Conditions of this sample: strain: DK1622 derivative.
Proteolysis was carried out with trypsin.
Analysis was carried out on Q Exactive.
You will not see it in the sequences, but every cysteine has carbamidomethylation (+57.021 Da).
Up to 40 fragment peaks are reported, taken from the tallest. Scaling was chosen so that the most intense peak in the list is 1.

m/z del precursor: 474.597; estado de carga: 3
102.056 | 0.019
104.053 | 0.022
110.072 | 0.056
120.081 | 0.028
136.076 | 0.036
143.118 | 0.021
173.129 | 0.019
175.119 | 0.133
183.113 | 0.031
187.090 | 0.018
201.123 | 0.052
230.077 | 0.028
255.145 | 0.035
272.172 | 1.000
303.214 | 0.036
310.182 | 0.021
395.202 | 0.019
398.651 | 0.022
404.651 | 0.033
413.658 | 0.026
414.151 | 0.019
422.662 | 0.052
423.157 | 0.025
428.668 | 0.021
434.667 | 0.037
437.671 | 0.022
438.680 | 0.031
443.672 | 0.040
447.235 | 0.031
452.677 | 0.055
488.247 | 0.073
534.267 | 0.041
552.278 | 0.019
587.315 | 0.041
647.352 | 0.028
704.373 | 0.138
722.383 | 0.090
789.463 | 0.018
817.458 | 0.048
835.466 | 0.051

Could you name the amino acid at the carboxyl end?
Arginine, i.e. R.

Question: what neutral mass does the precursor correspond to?
Mass (neutral) 1420.769 Da, computed as (m/z − 1.00728) × 3.

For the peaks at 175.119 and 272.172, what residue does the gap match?
The residue matching the gap of 97.053 is proline (P), residue mass 97.053.

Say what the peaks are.
y_1 at 175.119, y_2 at 272.172, y_4 at 488.247, y_5 at 587.315, b_5 at 552.278, b_7 at 722.383, b_8 at 835.466, y_2-17 at 255.145, b_4-18 at 447.235, b_5-18 at 534.267, b_6-18 at 647.352, b_7-18 at 704.373, b_8-18 at 817.458, a_1 at 102.056, a_2 at 201.123, internal HSLG at 395.202, immonium H at 110.072

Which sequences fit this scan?
EVVHSLGLVTDPR
How sure: very high
Competing matches: none in contention

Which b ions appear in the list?
b5, b7 and b8.

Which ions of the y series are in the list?
y1, y2, y4 and y5.

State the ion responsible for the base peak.
m/z 272.172 is due to y_2, that is, the last 2 residues (PR), charge 1+.

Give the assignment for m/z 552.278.
That's b_5 at m/z 552.278, in other words the first 5 residues (EVVHS), charge 1+.